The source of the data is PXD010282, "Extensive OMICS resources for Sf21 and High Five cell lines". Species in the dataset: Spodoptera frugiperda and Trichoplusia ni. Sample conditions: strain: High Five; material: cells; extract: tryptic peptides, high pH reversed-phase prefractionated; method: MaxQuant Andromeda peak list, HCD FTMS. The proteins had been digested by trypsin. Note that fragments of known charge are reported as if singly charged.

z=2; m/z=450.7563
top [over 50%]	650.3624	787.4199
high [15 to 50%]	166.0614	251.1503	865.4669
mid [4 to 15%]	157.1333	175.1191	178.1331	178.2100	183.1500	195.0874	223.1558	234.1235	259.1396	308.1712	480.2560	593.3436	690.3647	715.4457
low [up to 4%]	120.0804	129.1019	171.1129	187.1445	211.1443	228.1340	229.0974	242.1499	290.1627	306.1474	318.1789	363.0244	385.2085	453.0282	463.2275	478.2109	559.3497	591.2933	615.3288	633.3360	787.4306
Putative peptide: LHGLGFTR
Assignment confidence: 99%
Next best: -
Modified residues: none
Theoretical neutral mass: 899.4977 Da
Explained intensity: 72%
Backbone bonds with an ion: 5 of 7
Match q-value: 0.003
Protein: ATP-binding cassette sub-family F member 2 (LOC113499837, A0A7E5W7J7)
Position in protein: 211-218
Taxon: Trichoplusia ni
Residues the ladder does not order: G5-T7
Matched peaks:
  120.0804 Imm-F
  171.1129 GL internal
  175.1191 y_1
  195.0874 HG internal
  223.1558 a_2
  228.1340 GLG internal
  251.1503 b_2
  259.1396 y_2-NH3
  290.1627 b_3-H2O
  306.1474 GFT internal
  308.1712 b_3
  318.1789 LGF internal
  385.2085 y_7-H2O++
  463.2275 y_4-NH3
  480.2560 y_4
  593.3436 y_5
  633.3360 y_6-NH3
  650.3624 y_6
  787.4199 y_7